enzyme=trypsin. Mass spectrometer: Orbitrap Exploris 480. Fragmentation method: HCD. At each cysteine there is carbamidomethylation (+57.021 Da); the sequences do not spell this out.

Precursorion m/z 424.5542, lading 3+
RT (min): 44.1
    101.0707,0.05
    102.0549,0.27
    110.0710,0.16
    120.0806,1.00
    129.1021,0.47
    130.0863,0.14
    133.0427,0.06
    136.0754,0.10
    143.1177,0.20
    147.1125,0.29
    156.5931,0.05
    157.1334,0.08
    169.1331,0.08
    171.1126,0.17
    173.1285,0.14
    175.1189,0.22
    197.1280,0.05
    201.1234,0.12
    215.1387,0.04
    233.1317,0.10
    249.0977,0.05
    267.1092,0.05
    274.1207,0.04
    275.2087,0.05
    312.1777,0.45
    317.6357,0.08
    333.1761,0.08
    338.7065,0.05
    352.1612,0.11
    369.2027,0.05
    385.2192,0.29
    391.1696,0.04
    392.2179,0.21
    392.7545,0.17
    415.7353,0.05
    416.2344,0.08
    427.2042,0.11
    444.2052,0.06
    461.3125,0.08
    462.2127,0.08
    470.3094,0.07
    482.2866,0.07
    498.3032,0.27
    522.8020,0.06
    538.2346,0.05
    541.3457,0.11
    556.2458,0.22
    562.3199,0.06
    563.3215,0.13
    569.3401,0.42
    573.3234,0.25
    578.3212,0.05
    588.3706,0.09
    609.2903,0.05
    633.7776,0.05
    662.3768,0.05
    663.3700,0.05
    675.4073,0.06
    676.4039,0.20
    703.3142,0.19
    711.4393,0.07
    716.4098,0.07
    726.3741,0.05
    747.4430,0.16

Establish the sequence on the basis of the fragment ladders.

Precursor m/z 424.5542, charge 3+, neutral mass 1270.641 Da.

With water plus a proton (19.018) as the starting point, the y ladder from the C-terminus reads:
y1 175.1189: +156.1011 = R
y2 312.1777: +137.0588 = H
y3 427.2042: +115.0265 = D
y4 556.2458: +129.0416 = E
y5 703.3142: +147.0684 = F
Remainder from the last y ion to MH+: 568.33 = a gap, not read here

With a proton (1.007) as the starting point, the b ladder from the N-terminus reads:
b 385.2192: +384.2119 = a gap, not read here
b 498.3032: +113.0840 = L/I
b 569.3401: +71.0369 = A
b 716.4098: +147.0697 = F

These steps get as far as {384.2119}LAFEDHR, leaving the gaps open. Any L could be I.

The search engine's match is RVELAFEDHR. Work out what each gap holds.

Gap 384.2119 -> RVE (384.212)
The peptide's calculated mass is 1270.642 Da.

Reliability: secure, 99%
Fragment annotation: E immonium at 102.0549; H immonium at 110.0710; b2-NH3^2 at 120.0806; y2^2 at 156.5931; y1 at 175.1189; y2 at 312.1777; y5^2 at 352.1612; b3 at 385.2192; y3 at 427.2042; a4 at 470.3094; b4 at 498.3032; y4-H2O at 538.2346; a5 at 541.3457; y4 at 556.2458; b5 at 569.3401; y5 at 703.3142; b6 at 716.4098